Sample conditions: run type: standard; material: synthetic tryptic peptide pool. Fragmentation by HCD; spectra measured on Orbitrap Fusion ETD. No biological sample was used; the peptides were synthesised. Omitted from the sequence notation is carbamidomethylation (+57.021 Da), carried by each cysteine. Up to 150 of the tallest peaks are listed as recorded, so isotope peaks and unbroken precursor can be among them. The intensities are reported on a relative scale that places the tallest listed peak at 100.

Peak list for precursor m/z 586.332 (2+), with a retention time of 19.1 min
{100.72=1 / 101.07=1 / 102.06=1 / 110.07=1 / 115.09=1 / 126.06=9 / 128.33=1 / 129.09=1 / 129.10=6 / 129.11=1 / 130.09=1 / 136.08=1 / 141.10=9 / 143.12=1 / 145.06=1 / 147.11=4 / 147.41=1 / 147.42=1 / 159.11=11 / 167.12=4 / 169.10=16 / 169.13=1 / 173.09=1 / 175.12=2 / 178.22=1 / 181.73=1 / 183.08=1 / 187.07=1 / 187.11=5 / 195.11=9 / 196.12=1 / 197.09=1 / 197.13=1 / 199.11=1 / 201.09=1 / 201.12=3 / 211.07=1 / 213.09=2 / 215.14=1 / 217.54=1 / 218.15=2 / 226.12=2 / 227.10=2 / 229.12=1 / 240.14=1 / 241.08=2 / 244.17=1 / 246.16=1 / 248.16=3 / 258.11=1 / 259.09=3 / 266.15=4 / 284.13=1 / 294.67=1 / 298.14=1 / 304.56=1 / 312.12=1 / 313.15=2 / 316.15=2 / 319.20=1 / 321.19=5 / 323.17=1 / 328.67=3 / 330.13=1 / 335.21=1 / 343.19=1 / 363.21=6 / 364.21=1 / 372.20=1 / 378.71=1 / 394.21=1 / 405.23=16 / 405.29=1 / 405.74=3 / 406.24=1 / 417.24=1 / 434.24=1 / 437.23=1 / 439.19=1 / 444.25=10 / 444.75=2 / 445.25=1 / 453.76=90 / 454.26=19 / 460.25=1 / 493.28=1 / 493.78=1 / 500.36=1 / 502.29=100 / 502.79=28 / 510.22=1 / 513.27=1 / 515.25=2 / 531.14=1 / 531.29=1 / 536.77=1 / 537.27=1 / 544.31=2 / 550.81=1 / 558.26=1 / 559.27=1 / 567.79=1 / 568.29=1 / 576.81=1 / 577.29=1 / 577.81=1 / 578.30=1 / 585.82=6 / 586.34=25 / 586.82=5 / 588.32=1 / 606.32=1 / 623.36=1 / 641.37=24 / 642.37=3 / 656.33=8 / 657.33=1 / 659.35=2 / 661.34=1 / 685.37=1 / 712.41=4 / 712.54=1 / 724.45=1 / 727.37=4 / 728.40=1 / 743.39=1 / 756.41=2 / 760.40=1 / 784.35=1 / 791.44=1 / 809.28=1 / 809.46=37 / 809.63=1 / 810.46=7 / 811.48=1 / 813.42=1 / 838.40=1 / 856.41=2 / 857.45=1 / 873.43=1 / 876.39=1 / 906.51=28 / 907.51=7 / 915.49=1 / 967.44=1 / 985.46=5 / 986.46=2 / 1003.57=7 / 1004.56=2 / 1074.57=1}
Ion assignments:
y(1) +K	147.11
y(2) +T	248.16
y(3) +A	319.20
y(5) +PQ	544.31
y(6) +P	641.37
y(6) 2+	321.19
y(7) +A	712.41
y(8) +P	809.46
y(8) 2+	405.23
y(9) +P	906.51
y(9) 2+	453.76
y(10) +P	1003.57
y(10) 2+	502.29
b(2) +PA	169.10
b(3) +P	266.15
b(4) +P	363.21
b(5) +P	460.25
y(1)-H2O	129.10
y(1)-NH3	130.09
y(6)-H2O	623.36
y(8)-H2O	791.44
y(10)-H2O 2+	493.28
y(10)-NH3 2+	493.78
a(2)	141.10
a(4)	335.21
p-NH3 2+	577.81
p 2+	586.34
int(PP-CO)	167.12
int(AT)	173.09
int(PP)	195.11
int(PQ)	226.12
int(PPQ)	323.17
int(APPQ)	394.21
int(PPAPPQ)	588.32
Imm-Q	101.07
int(PP) M+1	196.12
b(4) M+1	364.21
y(8) 2+ M+1	405.74
y(8) 2+ M+2	406.24
y(9) 2+ M+1	454.26
y(10) 2+ M+1	502.79
y(6) M+1	642.37
y(8) M+1	810.46
y(8) M+2	811.48
y(9) M+1	907.51
y(10) M+1	1004.56
Call: PAPPPAPPQATK
Confidence: secure, 99%
Modifications: none | Calculated monoisotopic mass: 1170.6397 Da | Bond coverage: 9 of 11 | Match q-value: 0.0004 | Neutral mass: 1170.649 Da | Stretches of unproven order: P1-A2, P8-Q9